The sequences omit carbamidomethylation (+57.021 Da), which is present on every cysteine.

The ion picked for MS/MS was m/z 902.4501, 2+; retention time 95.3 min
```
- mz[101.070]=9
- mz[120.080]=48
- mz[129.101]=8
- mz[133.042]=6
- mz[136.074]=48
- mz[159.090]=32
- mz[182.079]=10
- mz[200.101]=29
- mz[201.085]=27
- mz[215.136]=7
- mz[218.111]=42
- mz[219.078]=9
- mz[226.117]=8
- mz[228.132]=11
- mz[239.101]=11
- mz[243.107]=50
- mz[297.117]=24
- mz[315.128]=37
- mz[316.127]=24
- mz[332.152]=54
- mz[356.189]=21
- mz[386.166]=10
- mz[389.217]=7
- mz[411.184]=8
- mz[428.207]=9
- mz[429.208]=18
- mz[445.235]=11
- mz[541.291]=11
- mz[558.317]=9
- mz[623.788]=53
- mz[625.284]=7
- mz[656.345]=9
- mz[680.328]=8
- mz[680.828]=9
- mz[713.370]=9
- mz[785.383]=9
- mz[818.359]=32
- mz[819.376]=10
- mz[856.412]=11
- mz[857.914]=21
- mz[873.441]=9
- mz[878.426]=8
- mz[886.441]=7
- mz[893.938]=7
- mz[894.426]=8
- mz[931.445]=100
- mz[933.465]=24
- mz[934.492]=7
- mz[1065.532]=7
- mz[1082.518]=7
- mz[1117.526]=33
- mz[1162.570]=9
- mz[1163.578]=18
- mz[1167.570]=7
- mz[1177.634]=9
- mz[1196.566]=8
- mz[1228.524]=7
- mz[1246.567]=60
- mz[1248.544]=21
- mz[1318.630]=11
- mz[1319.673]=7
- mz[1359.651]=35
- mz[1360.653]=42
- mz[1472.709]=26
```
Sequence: SMGGKEDLIWELLNQA
Match confidence: almost certain
Molecular formula: C79H126N20O26S; Theoretical neutral mass: 1802.8873 Da; Precursor error: -0.9 ppm; Matched intensity: 69%; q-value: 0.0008; Source protein: Serotransferrin (TF, P02787); Residues: 274-289; Measured neutral mass: 1802.886 Da; Specificity: one end was not made by the enzyme
Peaks accounted for:
y2: 218.111
y3: 332.152
y4: 445.235
y5: 558.317
y7: 873.441
b2: 219.078
b8: 818.359
b9: 931.445
b10: 1117.526
b11: 1246.567
b11++: 623.788
b12: 1359.651
b12++: 680.328
b13: 1472.709
b15++: 857.914
y2-H2O: 200.101
y2-NH3: 201.085
y3-NH3: 315.128
y4-NH3: 428.207
y5-NH3: 541.291
y7-NH3: 856.412
b14-NH3++: 785.383
precursor-NH3++: 893.938
LN internal: 228.132
NQ internal: 243.107
WE internal: 316.127
LNQ internal: 356.189
IWE internal: 429.208
imm Q: 101.070
imm W: 159.090
b12++ isotope: 680.828
b12 isotope: 1360.653

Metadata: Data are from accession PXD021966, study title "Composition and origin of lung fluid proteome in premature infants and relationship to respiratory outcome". organism=Homo sapiens. The proteins were cleaved with trypsin. MS instrument: Q Exactive | fragmentation: HCD.